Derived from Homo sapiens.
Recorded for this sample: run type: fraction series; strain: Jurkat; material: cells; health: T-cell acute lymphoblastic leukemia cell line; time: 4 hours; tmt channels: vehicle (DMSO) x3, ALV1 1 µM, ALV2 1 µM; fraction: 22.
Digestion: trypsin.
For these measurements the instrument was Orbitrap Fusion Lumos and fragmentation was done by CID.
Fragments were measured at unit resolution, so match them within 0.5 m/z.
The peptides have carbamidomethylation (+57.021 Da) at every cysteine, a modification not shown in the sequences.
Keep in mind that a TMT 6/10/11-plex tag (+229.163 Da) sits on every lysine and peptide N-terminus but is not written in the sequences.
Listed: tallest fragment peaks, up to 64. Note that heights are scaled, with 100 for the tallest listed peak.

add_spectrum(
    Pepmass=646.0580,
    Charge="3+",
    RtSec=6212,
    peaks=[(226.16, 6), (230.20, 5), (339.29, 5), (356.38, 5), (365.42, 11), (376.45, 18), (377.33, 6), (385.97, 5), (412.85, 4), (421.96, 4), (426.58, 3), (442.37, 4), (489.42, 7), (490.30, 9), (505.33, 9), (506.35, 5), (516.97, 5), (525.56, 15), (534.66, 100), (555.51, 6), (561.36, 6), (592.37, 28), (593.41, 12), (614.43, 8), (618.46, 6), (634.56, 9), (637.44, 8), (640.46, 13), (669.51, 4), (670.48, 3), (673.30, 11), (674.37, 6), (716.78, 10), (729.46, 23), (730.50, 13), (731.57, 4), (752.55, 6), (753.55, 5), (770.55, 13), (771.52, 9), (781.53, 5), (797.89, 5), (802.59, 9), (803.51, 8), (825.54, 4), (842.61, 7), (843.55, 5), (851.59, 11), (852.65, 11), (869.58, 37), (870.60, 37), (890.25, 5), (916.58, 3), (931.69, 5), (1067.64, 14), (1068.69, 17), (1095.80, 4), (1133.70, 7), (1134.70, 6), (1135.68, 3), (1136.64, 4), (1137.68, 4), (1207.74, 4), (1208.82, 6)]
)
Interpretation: IVINTVPQLHSEK [99%]
Modifications: only the fixed ones; Error: -1.9 ppm; Backbone bonds with an ion: 10 of 12; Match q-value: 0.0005; Source protein: Semaphorin-4D (SEMA4D, Q92854); Protein positions: 712-724; Protein's organism: Homo sapiens
Fragment annotation:
376.45,y1
505.33,y2
592.37,y3
729.46,y4
365.42,y4++
842.61,y5
421.96,y5++
1067.64,y7
534.66,y7++
634.56,y9++
442.37,b2
555.51,b3
669.51,b4
770.55,b5
869.58,b6
1207.74,b9
673.30,b10++
716.78,b11++
825.54,y5-NH3
525.56,y7-H2O++
752.55,b5-H2O
851.59,b6-H2O
640.46,precursor-H2O+++
377.33,y1 isotope
593.41,y3 isotope
730.50,y4 isotope
771.52,b5 isotope
843.55,y5 isotope